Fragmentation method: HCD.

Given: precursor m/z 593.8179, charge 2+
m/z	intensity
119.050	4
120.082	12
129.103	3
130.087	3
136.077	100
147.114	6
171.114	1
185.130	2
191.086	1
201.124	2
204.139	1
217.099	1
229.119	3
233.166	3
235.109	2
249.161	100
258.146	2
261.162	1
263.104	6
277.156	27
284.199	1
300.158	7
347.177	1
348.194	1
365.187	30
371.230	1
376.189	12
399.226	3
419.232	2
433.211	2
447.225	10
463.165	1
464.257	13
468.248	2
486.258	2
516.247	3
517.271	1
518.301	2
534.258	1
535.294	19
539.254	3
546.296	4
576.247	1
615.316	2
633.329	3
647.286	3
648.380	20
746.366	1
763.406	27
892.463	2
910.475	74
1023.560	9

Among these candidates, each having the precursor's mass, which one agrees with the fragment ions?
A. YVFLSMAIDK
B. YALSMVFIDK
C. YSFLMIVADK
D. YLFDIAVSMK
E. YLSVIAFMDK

The answer is D. How many b and y ions does each candidate match? 2 for A, 4 for B, 2 for C, 10 for D and 4 for E.

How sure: near certain
Interpreted peaks: y1 +K at 147.114 | y3 +SM at 365.187 | y4 +V at 464.257 | y5 +A at 535.294 | y6 +I at 648.380 | y7 +D at 763.406 | y8 +F at 910.475 | y9 +L at 1023.560 | b2 +YL at 277.156 | b4 +FD at 539.254 | y1-H2O at 129.103 | y1-NH3 at 130.087 | y3-H2O at 347.177 | y4-NH3 at 447.225 | y8-H2O at 892.463 | a2 at 249.161 | internal AV at 171.114 | internal IA at 185.130 | internal DI-CO at 201.124 | internal DI at 229.119 | internal LF-CO at 233.166 | internal FD-CO at 235.109 | internal AVS at 258.146 | internal LF at 261.162 | internal FD at 263.104 | internal IAV at 284.199 | internal DIA at 300.158 | internal IAVS at 371.230 | internal LFD at 376.189 | internal DIAV at 399.226 | imm. F at 120.082 | imm. Y at 136.077